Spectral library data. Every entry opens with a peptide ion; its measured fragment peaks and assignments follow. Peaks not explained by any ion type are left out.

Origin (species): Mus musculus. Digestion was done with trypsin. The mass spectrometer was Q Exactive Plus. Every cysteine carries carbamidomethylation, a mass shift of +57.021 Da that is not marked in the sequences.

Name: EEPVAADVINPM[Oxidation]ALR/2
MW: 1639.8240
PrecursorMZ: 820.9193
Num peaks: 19
175.12 23 y1
231.10 19 a2
259.09 32 b2
268.17 86 internal PVA
338.13 16 b3-H2O
437.20 22 b4-H2O
454.23 23 internal PVAAD
553.29 19 internal PVAADV
603.33 36 y5
717.37 28 y6
766.45 23 y7-CH4SO
830.46 70 y7
929.52 26 y8
980.55 70 y9-CH4SO
1044.54 67 y9
1051.59 71 y10-CH4SO
1115.58 31 y10
1122.62 80 y11-CH4SO
1186.63 100 y11
P(correct): 99%

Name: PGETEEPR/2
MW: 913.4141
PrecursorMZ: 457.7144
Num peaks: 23
70.07 100 immonium P
74.06 2 immonium T
84.04 11 immonium E-H2O
102.06 9 immonium E
127.09 8 a2
155.08 19 b2
159.08 9 internal GE-CO
175.12 11 y1
187.07 13 internal GE
255.14 6 y2-NH3
256.13 1 a3
272.17 31 y2
284.12 7 b3
367.16 1 b4-H2O
401.22 5 y3
448.71 2 precursor-H2O++
530.26 5 y4
631.30 10 y5
643.26 1 b6
742.34 2 y6-H2O
760.35 8 y6
799.36 3 y7-H2O
817.37 34 y7
P(correct): 99%

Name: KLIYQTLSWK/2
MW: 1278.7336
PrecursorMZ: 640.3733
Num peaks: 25
101.07 4 immonium Q
101.11 10 a1
129.10 100 y1-H2O
130.09 15 y1-NH3
136.08 24 immonium Y
147.11 30 y1
159.09 13 immonium W
214.19 3 a2
224.17 7 b2-H2O
225.16 4 b2-NH3
242.19 9 b2
333.19 10 y2
337.26 6 b3-H2O
338.24 3 b3-NH3
355.27 8 b3
405.21 4 internal IYQ
420.22 17 y3
488.25 3 internal TLSW
533.30 8 y4
631.86 7 precursor-NH3++
634.36 11 y5
762.41 11 y6
925.47 35 y7
1038.56 44 y8
1151.65 16 y9
P(correct): 99%

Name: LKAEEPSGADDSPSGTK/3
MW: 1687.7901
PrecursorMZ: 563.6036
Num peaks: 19
129.10 100 y1-H2O
130.09 17 y1-NH3
147.11 46 y1
242.19 9 b2
248.16 13 y2
305.18 11 y3
489.27 63 y5
559.75 10 y12++
571.31 23 b5
576.30 49 y6
673.31 9 y7-H2O
691.32 49 y7
788.34 15 y8-H2O
794.40 11 b8-H2O
806.35 64 y8
812.41 23 b8
877.39 12 y9
934.41 27 y10
1021.45 13 y11
P(correct): 99%